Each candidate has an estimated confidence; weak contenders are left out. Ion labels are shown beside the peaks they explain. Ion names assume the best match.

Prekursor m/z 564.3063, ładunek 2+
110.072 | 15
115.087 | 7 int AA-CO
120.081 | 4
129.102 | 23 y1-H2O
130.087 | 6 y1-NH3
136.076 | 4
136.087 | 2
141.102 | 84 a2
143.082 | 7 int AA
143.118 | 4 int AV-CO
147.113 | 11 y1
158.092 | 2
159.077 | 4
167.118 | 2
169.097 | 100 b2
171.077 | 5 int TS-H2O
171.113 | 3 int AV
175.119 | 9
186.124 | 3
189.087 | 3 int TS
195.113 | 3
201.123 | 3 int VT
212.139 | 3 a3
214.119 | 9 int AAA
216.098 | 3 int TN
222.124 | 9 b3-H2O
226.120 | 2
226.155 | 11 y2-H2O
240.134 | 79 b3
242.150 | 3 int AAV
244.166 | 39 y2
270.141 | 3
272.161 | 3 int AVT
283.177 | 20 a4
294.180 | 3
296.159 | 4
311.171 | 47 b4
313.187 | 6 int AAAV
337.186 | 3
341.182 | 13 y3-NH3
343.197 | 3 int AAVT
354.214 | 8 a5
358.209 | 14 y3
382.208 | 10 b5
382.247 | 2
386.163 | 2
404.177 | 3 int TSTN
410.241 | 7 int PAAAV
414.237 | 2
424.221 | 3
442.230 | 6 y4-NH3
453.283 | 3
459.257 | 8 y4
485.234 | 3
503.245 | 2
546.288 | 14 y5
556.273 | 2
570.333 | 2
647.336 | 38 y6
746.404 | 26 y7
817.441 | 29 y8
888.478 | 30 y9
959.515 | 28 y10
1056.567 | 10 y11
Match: APAAAVTSTNPK
Estimated confidence: 0.99
Elemental formula: C48H82N14O17; Error: -0.2 ppm; Residues whose order the peaks leave open: none

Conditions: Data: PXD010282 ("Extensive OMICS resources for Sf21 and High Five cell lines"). Species in the dataset: Spodoptera frugiperda and Trichoplusia ni. Conditions of this sample: strain: Sf21; material: cells; extract: tryptic peptides, high pH reversed-phase prefractionated; method: MaxQuant Andromeda peak list, HCD FTMS. Proteolysis: trypsin. Where isotope peaks gave a fragment's charge, it was converted to its singly charged m/z.